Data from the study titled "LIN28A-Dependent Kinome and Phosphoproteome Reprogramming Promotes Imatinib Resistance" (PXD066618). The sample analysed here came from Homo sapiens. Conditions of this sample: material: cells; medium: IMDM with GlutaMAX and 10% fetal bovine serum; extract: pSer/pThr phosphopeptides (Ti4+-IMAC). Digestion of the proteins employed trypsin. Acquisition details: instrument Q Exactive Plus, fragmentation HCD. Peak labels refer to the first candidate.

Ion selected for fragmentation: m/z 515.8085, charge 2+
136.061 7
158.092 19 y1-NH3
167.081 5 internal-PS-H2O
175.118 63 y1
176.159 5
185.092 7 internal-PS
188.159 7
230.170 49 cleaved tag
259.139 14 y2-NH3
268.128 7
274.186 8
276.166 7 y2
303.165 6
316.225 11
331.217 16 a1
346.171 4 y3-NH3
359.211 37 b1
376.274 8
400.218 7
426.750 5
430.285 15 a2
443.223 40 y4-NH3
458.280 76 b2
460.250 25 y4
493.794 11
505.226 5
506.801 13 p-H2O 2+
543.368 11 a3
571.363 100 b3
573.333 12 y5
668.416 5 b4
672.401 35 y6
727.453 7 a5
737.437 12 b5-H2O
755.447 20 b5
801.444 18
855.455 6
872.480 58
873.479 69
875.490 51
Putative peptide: [TMT6plex]-EVLPSTR (0.99)
Error: +0.3 ppm; Explained intensity: 67%; Protein: Staphylococcal nuclease domain-containing protein 1 (SND1, Q7KZF4); Residues: 770-776; Measured neutral mass: 1029.602 Da; Residues whose order the peaks leave open: none